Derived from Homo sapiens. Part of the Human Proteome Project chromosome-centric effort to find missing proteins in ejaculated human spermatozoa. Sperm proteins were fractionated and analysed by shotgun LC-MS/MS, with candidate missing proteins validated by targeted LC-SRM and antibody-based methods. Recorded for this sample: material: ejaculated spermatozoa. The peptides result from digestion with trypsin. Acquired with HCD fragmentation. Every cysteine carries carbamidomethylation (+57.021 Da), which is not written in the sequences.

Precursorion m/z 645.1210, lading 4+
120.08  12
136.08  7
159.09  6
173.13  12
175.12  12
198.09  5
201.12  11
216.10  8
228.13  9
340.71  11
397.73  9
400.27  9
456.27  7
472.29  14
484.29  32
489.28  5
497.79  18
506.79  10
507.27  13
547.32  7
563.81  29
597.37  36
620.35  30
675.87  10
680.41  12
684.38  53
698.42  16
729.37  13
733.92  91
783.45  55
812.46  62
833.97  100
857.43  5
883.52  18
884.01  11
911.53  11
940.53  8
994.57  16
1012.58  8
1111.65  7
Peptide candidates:
#1 RDIVLTNVTVVQLLRQPCPVTR [99%]
Mods: only the fixed ones; Formula: C112H197N35O32S; Monoisotopic mass: 2576.4585 Da; Backbone bonds with an ion: 15 of 21; Source protein: Glyceraldehyde-3-phosphate dehydrogenase, testis-specific (GAPDHS, O14556); Location: 4-25; Organism: Homo sapiens; Neutral mass: 2576.455 Da
Fragment annotation: 833.97 = y14++; 733.92 = y12++; 812.46 = b7; 783.45 = y13++; 684.38 = y11++; 597.37 = b5; 484.29 = b4; 620.35 = y10++; 563.81 = y9++; 497.79 = b9-H2O++; 994.57 = b9-H2O; 698.42 = b6; 472.29 = y4; 507.27 = y8++; 729.37 = y6; 175.12 = y1; 680.41 = b6-H2O; 173.13 = int VT-CO; 201.12 = int VT; 911.53 = b8; 340.71 = b6-H2O++; 506.79 = b9++; 675.87 = y11-NH3++; 397.73 = b7-H2O++; 228.13 = y4-NH3++; 940.53 = y16++; 216.10 = int TN; 1012.58 = b9; 456.27 = b8++; 1111.65 = b10; 547.32 = b10-H2O++; 198.09 = int TN-H2O; 857.43 = y7